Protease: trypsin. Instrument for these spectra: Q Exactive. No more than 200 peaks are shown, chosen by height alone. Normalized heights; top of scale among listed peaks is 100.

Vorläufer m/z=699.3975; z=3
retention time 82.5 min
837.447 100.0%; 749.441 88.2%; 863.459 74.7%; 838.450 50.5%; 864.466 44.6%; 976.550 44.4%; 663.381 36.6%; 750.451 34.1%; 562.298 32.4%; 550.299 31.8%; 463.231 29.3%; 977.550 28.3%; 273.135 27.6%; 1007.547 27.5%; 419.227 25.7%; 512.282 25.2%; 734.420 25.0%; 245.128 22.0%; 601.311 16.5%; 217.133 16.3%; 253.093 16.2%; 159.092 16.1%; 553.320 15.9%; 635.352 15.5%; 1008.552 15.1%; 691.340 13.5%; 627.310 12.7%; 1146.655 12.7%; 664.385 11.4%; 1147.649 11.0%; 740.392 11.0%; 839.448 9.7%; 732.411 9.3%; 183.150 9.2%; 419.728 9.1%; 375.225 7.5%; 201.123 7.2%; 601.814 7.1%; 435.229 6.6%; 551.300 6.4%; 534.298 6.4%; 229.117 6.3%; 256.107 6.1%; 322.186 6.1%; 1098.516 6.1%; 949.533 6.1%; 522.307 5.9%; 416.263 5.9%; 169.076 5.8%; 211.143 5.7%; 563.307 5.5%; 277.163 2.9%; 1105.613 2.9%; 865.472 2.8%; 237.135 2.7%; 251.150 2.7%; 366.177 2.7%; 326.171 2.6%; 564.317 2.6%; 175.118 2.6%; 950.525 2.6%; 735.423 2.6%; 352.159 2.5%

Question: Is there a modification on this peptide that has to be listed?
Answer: No, there is none to report.

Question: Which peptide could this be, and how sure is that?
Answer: VEIAHIAELIGLPLDHVEK, 0.99

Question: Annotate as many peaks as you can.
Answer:
m/z 183.150: int. LP-28
m/z 201.123: a2
m/z 211.143: int. LP
m/z 229.117: b2
m/z 237.135: int. HV
m/z 251.150: int. HI
m/z 253.093: int. DH
m/z 322.186: int. IAH
m/z 326.171: int. PLD
m/z 352.159: int. DHV
m/z 366.177: int. LDH
m/z 375.225: y3
m/z 419.227: y7^2
m/z 419.728: y7^2 13C
m/z 463.231: int. PLDH
m/z 512.282: y4
m/z 522.307: a5
m/z 550.299: b5
m/z 551.300: b5 13C
m/z 562.298: int. PLDHV
m/z 627.310: y5
m/z 663.381: b6
m/z 664.385: b6 13C
m/z 691.340: int. PLDHVE
m/z 734.420: b7
m/z 735.423: b7 13C
m/z 740.392: y6
m/z 837.447: y7
m/z 838.450: y7 13C
m/z 839.448: y7 13C2
m/z 863.459: b8
m/z 864.466: b8 13C
m/z 865.472: b8 13C2
m/z 950.525: y8
m/z 976.550: b9
m/z 977.550: b9 13C
m/z 1007.547: y9
m/z 1008.552: y9 13C
m/z 1146.655: b11
m/z 1147.649: b11 13C
Likely interfering peptide: NWPPFFPLIHHDIANEIPVHLQR/4 at m/z 698.37, with y1 175.118, y3 416.263, y4 553.320, y6 749.441, y9 1105.613